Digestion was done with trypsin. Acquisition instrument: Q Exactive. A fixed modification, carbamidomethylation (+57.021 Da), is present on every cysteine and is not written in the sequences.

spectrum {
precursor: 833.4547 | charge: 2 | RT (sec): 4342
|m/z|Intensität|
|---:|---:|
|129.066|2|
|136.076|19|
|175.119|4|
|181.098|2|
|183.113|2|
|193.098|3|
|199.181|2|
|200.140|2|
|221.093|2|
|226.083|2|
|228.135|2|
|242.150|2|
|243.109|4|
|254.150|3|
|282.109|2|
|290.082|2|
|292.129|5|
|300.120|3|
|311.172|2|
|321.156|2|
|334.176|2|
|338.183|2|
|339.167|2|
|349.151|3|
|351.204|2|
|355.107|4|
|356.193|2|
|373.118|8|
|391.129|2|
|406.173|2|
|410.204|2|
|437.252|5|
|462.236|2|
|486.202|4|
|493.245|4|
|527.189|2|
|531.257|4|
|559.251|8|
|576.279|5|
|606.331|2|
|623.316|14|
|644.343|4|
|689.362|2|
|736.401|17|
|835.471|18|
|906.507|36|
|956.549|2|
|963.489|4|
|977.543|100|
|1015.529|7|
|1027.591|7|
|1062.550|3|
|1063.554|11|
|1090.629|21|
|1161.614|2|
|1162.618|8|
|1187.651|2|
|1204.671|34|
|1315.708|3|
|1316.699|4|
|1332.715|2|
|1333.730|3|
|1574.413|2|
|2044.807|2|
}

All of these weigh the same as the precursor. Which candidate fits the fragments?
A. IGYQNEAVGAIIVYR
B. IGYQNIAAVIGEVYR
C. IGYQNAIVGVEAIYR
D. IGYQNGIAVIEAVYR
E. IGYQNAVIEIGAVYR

Answer: B, IGYQNIAAVIGEVYR. How many b and y ions does each candidate match? 9 for A, 14 for B, 9 for C, 9 for D and 9 for E.

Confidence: 0.99
Annotation:
136.08,Imm-Y
175.12,y1+
193.10,int(GY-CO)
200.14,int(NI-CO)
221.09,int(GY)
228.14,int(NI)
242.15,int(AAV)
243.11,int(QN)
292.13,int(YQ)
321.16,y2-NH3+
334.18,b3+
338.18,y2+
349.15,int(GYQ)
356.19,int(QNI)
406.17,int(YQN)
437.25,y3+
462.24,b4+
559.25,b5-NH3+
576.28,b5+
623.32,y5+
689.36,b6+
736.40,y6+
835.47,y7+
906.51,y8+
977.54,y9+
1090.63,y10+
1187.65,y11-NH3+
1204.67,y11+
1315.71,y12-NH3+
Likely also present: ECTLVVEDIINTMK (2+, m/z 832.92): b2+ 290.08, b3+ 391.13, y4+ 493.25, y5+ 606.33, y8+ 963.49, y9+ 1062.55, y10+ 1161.61